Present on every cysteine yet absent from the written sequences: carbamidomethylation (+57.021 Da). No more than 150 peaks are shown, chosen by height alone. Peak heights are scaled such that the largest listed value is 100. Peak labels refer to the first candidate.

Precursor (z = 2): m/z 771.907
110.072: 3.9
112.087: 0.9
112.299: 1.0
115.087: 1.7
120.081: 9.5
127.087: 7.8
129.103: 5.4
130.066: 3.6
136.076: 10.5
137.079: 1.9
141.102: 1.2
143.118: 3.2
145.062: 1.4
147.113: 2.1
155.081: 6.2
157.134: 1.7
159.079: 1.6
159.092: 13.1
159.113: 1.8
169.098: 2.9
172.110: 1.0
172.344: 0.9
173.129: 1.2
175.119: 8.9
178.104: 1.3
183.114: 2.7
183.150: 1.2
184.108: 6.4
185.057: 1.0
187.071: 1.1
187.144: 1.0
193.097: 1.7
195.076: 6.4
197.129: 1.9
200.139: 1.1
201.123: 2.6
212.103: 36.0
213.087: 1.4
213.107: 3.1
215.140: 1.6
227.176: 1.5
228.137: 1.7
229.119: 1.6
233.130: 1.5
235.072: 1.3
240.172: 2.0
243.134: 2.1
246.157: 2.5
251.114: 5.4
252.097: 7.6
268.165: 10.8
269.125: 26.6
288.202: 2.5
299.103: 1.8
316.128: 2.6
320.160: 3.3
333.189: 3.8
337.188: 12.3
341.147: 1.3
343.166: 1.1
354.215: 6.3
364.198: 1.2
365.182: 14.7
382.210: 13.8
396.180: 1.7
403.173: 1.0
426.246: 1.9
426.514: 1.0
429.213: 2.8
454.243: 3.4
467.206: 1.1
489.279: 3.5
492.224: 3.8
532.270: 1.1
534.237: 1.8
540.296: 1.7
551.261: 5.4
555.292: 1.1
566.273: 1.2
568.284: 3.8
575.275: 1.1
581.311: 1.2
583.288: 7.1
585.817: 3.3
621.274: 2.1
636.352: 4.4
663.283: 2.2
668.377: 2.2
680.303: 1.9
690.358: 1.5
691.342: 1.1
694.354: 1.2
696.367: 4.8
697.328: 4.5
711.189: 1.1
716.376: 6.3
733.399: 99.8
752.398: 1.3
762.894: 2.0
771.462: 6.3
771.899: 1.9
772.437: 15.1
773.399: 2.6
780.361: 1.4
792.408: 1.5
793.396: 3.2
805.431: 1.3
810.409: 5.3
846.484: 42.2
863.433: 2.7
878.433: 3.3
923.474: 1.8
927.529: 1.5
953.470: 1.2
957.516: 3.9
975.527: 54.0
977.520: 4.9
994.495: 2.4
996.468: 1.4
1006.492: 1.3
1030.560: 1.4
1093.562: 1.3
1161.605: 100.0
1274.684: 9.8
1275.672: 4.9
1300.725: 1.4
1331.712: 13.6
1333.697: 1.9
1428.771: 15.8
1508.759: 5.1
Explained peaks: 175.119 y1; 246.157 y2; 333.189 y3; 489.279 y5; 636.352 y6; 733.399 y7; 846.484 y8; 975.527 y9; 1161.605 y10; 581.311 y10++; 1274.684 y11; 1331.712 y12; 1428.771 y13; 212.103 b2; 269.125 b3; 382.210 b4; 568.284 b5; 697.328 b6; 810.409 b7; 716.376 y7-NH3; 957.516 y9-H2O; 195.076 b2-NH3; 251.114 b3-H2O; 252.097 b3-NH3; 364.198 b4-H2O; 365.182 b4-NH3; 551.261 b5-NH3; 680.303 b6-NH3; 792.408 b7-H2O; 793.396 b7-NH3; 184.108 a2; 354.215 a4; 540.296 a5; 762.894 parent-H2O++; 127.087 PG-CO internal; 155.081 PG internal; 215.140 EL-CO internal; 243.134 EL internal; 268.165 PGL internal; 316.128 WE internal; 429.213 LWE internal; 454.243 PGLW internal; 583.288 PGLWE internal; 696.367 PGLWEL internal; 112.087 Imm-R-NH3; 120.081 Imm-F; 159.092 Imm-W; 213.107 b2 isotope
Best match: NPGLWELPFGVSAR
Reliability: very strong
Formula: C72H107N19O19
Theoretical neutral mass: 1541.7991 Da
Share of listed intensity explained: 76%
Backbone bonds with an ion: 12 of 13
Protein's organism: Pseudomonas aeruginosa
Neutral mass: 1541.799 Da

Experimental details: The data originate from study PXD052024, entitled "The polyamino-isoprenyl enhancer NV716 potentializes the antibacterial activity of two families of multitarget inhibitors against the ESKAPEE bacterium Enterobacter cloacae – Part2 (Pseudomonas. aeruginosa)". Organism: Pseudomonas aeruginosa BWHPSA046. The sample: strain: PAO1; material: total cell lysate; extract: streptavidin enrichment of desthiobiotin-clicked proteins. The digesting enzyme was trypsin. Instrument | Q Exactive Plus. Multiply charged fragments may be listed at their singly charged m/z, since the data were charge-deconvoluted.